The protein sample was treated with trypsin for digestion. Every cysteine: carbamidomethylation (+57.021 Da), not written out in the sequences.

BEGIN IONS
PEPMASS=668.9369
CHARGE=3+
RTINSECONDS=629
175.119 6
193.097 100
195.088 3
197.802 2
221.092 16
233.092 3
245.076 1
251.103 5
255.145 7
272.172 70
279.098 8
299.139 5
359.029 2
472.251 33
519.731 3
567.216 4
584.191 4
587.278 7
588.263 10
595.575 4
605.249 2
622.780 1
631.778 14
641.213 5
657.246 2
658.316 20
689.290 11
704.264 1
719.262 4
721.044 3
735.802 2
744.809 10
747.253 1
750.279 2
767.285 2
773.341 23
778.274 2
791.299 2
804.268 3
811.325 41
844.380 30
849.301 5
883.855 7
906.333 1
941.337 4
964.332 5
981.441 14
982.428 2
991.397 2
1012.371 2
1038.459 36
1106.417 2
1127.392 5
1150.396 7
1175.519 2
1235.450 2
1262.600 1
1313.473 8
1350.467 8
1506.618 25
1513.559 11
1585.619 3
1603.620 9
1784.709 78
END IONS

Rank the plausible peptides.
GYYDEDSHGHADADAQ(+0.98)PR (very high)

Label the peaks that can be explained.
175.119 = y1, 272.172 = y2, 472.251 = y4, 587.278 = y5, 658.316 = y6, 773.341 = y7, 844.380 = y8, 981.441 = y9, 1038.459 = y10, 519.731 = y10(2+), 1175.519 = y11, 588.263 = y11(2+), 631.778 = y12(2+), 689.290 = y13(2+), 1506.618 = y14, 811.325 = y15(2+), 1784.709 = y16, 595.575 = y16(3+), 221.092 = b2, 767.285 = b14(2+), 255.145 = y2-NH3, 622.780 = y12-H2O(2+), 744.809 = y14-H2O(2+), 883.855 = y16-H2O(2+), 193.097 = a2, 195.088 = internal HG, 245.076 = internal DE, 251.103 = internal YD-CO, 279.098 = internal YD